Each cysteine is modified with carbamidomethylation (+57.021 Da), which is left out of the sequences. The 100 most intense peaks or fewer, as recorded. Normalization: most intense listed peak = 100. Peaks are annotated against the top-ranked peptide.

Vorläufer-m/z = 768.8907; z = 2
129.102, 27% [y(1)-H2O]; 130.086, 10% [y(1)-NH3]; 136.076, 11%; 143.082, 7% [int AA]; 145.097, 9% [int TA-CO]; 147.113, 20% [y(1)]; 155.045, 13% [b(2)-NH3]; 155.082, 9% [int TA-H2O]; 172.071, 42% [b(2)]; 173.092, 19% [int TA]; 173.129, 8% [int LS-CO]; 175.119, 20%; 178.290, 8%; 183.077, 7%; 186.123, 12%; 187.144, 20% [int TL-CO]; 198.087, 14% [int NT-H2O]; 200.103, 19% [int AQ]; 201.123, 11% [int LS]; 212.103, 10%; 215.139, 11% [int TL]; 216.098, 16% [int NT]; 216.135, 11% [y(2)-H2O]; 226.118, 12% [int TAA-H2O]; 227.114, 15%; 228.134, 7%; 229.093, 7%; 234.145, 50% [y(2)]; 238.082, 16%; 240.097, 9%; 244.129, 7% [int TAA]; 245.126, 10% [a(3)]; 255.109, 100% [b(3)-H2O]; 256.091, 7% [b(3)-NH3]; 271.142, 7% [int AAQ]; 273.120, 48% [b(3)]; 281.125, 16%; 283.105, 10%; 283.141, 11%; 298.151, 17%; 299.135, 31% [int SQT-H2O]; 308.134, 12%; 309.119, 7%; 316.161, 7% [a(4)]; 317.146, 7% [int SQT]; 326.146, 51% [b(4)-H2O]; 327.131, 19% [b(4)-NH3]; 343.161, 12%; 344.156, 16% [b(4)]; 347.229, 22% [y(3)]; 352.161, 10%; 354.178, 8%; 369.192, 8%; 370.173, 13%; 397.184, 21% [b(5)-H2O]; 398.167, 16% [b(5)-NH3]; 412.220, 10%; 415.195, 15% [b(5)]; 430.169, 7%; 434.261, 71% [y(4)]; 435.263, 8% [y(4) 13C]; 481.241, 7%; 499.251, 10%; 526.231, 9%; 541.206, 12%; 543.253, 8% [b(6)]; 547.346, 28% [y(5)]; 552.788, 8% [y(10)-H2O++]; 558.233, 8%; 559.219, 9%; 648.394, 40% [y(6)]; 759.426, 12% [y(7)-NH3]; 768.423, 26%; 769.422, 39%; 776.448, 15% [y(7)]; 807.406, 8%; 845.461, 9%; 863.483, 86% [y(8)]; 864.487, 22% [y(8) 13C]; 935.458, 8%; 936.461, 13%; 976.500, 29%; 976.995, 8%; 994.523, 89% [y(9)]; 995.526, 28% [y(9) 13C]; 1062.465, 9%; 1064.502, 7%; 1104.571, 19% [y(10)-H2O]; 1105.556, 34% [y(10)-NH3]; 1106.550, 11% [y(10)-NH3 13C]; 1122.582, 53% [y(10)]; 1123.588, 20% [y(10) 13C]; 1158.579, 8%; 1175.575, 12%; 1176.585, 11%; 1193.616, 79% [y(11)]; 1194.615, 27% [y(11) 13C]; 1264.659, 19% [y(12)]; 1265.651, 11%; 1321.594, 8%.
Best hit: GNTAAQMSQTLSLSK (99%)
Mods: none
Formula: C62H109N19O24S
Mass error: +3.6 ppm
Share of listed intensity explained: 73%
Backbone bonds with an ion: 13 of 14
Taxon: Zalophus californianus
Neutral mass: 1535.767 Da

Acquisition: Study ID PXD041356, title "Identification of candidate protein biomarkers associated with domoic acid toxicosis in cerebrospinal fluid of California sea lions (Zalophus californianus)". Taxon: Zalophus californianus. Conditions of this sample: material: cerebrospinal fluid; setting: stranded animals in rehabilitation, collected post-mortem. Digestion: trypsin. Mass spectrometer used: Orbitrap Fusion Lumos.